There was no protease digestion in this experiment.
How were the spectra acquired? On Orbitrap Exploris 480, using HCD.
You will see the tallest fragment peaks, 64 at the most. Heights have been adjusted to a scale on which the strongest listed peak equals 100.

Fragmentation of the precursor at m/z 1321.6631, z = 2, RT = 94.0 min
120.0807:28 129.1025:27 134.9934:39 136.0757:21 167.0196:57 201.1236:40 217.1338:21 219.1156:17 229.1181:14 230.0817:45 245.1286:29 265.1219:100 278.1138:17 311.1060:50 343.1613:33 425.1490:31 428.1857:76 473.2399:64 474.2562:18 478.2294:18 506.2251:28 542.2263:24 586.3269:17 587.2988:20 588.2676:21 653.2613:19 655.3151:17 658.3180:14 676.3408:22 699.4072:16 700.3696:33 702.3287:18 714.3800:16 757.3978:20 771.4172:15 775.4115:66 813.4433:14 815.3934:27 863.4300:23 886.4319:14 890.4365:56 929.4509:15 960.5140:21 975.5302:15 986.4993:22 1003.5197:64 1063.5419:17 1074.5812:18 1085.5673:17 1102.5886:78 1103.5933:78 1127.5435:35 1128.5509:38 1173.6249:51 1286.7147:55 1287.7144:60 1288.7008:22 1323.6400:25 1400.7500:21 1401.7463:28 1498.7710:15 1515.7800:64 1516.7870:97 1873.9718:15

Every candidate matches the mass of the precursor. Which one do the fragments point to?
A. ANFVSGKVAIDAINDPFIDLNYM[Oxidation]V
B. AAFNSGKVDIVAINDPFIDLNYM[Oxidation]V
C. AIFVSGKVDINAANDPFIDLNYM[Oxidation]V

Answer: B (AAFNSGKVDIVAINDPFIDLNYM[Oxidation]V).

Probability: 0.99
Peak annotations:
  120.0807 immonium F
  136.0757 immonium Y
  201.1236 y2-CH4SO+
  217.1338 internal-PF-CO
  229.1181 internal-DI
  245.1286 internal-PF
  265.1219 y2+
  278.1138 internal-NY
  311.1060 internal-YM[Oxidation]
  343.1613 internal-IND
  425.1490 internal-NYM[Oxidation]
  428.1857 y3+
  473.2399 internal-DPFI
  478.2294 y4-CH4SO+
  506.2251 internal-DLNY
  542.2263 y4+
  586.3269 internal-PFIDL
  655.3151 y5+
  676.3408 b7+
  700.3696 internal-PFIDLN
  757.3978 b8-H2O+
  775.4115 b8+
  890.4365 b9+
  975.5302 a10+
  986.4993 b10-NH3+
  1003.5197 b10+
  1063.5419 y9-CH4SO+
  1085.5673 b11-NH3+
  1102.5886 b11+
  1103.5933 b11+ isotope
  1127.5435 y9+
  1128.5509 y9+ isotope
  1173.6249 b12+
  1286.7147 b13+
  1287.7144 b13+ isotope
  1400.7500 b14+
  1401.7463 b14+ isotope
  1515.7800 b15+
  1516.7870 b15+ isotope